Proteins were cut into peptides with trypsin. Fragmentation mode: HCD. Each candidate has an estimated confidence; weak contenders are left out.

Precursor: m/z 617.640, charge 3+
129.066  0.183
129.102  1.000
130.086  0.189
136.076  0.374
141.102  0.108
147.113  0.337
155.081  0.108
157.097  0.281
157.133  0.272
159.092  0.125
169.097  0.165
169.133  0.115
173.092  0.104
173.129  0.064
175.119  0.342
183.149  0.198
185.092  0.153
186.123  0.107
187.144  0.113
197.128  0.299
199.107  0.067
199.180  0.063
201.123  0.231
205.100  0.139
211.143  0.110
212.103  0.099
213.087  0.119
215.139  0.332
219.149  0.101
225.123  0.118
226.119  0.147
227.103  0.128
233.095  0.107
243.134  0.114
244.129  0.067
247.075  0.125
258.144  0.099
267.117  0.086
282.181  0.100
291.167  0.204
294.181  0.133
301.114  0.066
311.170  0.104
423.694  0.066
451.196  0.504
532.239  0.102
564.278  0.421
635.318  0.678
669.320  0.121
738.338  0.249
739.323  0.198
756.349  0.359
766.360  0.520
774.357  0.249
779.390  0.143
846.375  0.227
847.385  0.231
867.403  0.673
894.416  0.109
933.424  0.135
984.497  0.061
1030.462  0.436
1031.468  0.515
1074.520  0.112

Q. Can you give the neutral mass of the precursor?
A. 1849.898 Da, i.e. (m/z − 1.00728) × 3.

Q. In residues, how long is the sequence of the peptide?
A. Length: 17 residues.

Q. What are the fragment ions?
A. 147.113 is y1+ +K | 291.167 is y3+ +GS | 451.196 is y4+ +C[+57.0215] | 564.278 is y5+ +L | 635.318 is y6+ +A | 766.360 is y7+ +M | 867.403 is y8+ +T | 243.134 is b2+ +EL | 774.357 is b7+ | 984.497 is b9+ +PL | 129.102 is y1-H2O+ | 130.086 is y1-NH3+ | 225.123 is b2-H2O+ | 669.320 is b6-H2O+ | 756.349 is b7-H2O+ | 215.139 is a2+

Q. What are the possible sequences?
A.
1. ELDKSNSPLTMALC[+57.0215]GSK	99%

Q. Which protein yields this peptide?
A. DNA-directed RNA polymerase III subunit RPC1 (POLR3A, O14802), residues 770 to 786.

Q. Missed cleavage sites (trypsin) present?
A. 1 left uncut: after K4.

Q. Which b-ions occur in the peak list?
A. b2, b7 and b9.